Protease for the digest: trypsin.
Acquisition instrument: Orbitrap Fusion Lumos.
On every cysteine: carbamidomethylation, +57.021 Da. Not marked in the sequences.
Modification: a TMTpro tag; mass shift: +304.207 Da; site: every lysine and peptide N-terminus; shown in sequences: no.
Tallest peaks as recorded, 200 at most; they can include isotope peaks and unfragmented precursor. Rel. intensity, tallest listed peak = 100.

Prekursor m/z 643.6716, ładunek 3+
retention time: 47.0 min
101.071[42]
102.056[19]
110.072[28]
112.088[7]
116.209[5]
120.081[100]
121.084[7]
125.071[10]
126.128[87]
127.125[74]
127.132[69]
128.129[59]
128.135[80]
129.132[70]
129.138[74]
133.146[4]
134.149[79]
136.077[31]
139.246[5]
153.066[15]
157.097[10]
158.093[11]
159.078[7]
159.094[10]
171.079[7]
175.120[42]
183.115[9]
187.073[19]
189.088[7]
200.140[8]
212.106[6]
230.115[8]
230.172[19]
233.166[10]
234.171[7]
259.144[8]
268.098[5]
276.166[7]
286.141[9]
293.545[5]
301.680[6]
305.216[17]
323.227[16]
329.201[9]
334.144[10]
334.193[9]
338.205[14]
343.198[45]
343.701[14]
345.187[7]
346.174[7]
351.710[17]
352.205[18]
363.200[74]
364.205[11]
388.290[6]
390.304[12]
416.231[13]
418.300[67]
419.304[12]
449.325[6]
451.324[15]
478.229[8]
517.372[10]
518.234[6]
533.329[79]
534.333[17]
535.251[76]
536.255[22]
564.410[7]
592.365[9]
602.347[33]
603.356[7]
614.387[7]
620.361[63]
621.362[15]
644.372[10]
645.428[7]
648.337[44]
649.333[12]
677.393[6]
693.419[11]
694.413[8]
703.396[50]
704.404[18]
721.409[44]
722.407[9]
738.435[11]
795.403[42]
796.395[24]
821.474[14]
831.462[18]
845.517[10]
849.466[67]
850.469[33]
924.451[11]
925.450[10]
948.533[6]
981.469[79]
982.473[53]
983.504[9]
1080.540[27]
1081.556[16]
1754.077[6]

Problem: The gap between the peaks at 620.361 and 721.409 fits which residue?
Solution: The spacing of 101.048 matches threonine (T), whose residue mass is 101.048.

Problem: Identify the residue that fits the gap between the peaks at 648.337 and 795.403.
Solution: Measured gap 147.066 versus residue mass 147.068: a match to phenylalanine (F).

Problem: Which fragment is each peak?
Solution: 175.120 = y1 | 276.166 = y2 | 363.200 = y3 | 478.229 = y4 | 535.251 = y5 | 648.337 = y6 | 795.403 = y7 | 924.451 = y8 | 981.469 = y9 | 1080.540 = y10 | 418.300 = b1 | 533.329 = b2 | 620.361 = b3 | 721.409 = b4 | 849.466 = b5 | 948.533 = b6 | 158.093 = y1-NH3 | 259.144 = y2-NH3 | 345.187 = y3-H2O | 346.174 = y3-NH3 | 602.347 = b3-H2O | 703.396 = b4-H2O | 831.462 = b5-H2O | 390.304 = a1 | 592.365 = a3 | 821.474 = a5 | 157.097 = VG internal | 159.078 = GE-CO internal | 171.079 = ST-H2O internal | 187.073 = GE internal | 189.088 = ST internal | 212.106 = TQ-H2O internal | 230.115 = TQ internal | 286.141 = VGE internal | 334.144 = GEF internal | 101.071 = Q immonium | 102.056 = E immonium | 112.088 = R-NH3 immonium | 120.081 = F immonium | 305.216 = intact tag | 126.128 = tag reporter | 127.125 = tag reporter | 127.132 = tag reporter | 128.129 = tag reporter | 128.135 = tag reporter | 129.132 = tag reporter | 129.138 = tag reporter | 133.146 = tag reporter | 134.149 = tag reporter | 121.084 = F immonium isotope | 364.205 = y3 isotope | 419.304 = b1 isotope | 534.333 = b2 isotope | 536.255 = y5 isotope | 603.356 = b3-H2O isotope | 621.362 = b3 isotope | 704.404 = b4-H2O isotope | 722.407 = b4 isotope | 850.469 = b5 isotope | 925.450 = y8 isotope | 982.473 = y9 isotope

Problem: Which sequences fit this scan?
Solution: LDSTQVGEFLGDSTR [confident]